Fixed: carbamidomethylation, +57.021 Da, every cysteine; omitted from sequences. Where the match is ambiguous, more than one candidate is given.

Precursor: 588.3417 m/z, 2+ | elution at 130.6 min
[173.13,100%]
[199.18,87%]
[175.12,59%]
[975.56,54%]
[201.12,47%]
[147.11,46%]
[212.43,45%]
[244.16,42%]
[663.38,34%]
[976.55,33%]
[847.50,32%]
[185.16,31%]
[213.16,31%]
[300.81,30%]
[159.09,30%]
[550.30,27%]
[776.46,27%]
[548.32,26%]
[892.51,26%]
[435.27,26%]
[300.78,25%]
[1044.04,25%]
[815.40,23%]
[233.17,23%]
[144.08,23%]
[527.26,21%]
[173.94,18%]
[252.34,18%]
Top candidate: TVQALIDFIR
Confidence: high
Other candidates: none close
Molecular formula: C54H90N14O15
Calculated monoisotopic mass: 1174.6710 Da
Precursor mass error: -1.8 ppm
Bond coverage: 7 of 9
Precursor neutral mass: 1174.669 Da
Order taken from the database: T1-V2, F8-I9
Fragment ions: 175.12 = y1+ | 435.27 = y3+ | 550.30 = y4+ | 663.38 = y5+ | 776.46 = y6+ | 847.50 = y7+ | 975.56 = y8+ | 201.12 = b2+ | 173.13 = a2+

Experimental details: Origin (species): Rattus norvegicus. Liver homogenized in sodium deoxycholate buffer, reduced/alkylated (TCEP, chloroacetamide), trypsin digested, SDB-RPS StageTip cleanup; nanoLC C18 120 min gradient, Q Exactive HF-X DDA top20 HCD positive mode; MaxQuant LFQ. The sample: strain: Sprague-Dawley; material: liver; treatment: disulfiram; dose: 100 mg/kg body weight; medium: standard diet; time: 12 weeks. Peptides were produced with trypsin as the protease. Fragmented using HCD.